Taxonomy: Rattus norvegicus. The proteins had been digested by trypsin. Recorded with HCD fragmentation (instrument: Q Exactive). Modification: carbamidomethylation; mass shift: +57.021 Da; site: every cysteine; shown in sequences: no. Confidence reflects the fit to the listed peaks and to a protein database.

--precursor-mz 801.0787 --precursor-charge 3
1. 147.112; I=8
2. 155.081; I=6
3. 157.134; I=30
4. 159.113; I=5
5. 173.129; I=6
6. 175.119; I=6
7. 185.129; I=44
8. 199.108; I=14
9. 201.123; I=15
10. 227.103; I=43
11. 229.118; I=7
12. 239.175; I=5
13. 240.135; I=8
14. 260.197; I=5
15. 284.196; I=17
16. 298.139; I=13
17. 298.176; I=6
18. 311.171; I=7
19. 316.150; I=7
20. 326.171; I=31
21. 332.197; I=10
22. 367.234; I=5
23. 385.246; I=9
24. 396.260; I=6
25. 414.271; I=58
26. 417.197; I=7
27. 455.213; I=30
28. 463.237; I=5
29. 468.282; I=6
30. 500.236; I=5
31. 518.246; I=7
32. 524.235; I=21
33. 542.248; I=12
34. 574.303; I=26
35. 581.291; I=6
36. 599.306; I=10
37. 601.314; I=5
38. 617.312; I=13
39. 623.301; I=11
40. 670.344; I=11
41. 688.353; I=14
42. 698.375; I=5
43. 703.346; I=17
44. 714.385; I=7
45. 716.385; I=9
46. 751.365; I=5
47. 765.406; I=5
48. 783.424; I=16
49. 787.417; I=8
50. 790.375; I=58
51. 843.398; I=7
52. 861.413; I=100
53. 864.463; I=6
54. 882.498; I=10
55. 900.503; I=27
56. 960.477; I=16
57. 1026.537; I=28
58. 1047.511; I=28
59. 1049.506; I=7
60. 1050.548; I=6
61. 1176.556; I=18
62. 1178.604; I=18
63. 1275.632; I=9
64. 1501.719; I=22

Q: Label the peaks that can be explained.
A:
| m/z | ion |
|---|---|
| 147.112 | y1 |
| 260.197 | y2 |
| 159.113 | y3++ |
| 414.271 | y4 |
| 574.303 | y5 |
| 703.346 | y6 |
| 790.375 | y7 |
| 861.413 | y8 |
| 960.477 | y9 |
| 1047.511 | y10 |
| 1176.556 | y11 |
| 1275.632 | y12 |
| 1501.719 | y14 |
| 751.365 | y14++ |
| 185.129 | b2 |
| 284.196 | b3 |
| 385.246 | b4 |
| 601.314 | b6 |
| 688.353 | b7 |
| 900.503 | b9 |
| 396.260 | y4-H2O |
| 843.398 | y8-H2O |
| 367.234 | b4-H2O |
| 468.282 | b5-H2O |
| 670.344 | b7-H2O |
| 783.424 | b8-H2O |
| 882.498 | b9-H2O |
| 157.134 | a2 |
| 155.081 | PG internal |
| 173.129 | VT-CO internal |
| 199.108 | PE-CO internal |
| 201.123 | VT internal |
| 227.103 | PE internal |
| 229.118 | EV internal |
| 298.139 | DSL-H2O internal |
| 316.150 | DSL internal |
| 326.171 | VPE internal |
| 417.197 | VTTD internal |
| 455.213 | PEVE internal |
| 542.248 | PEVES internal |

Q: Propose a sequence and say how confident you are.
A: {"AIVTTDSLVPEVESVASECPGLK": "confident"}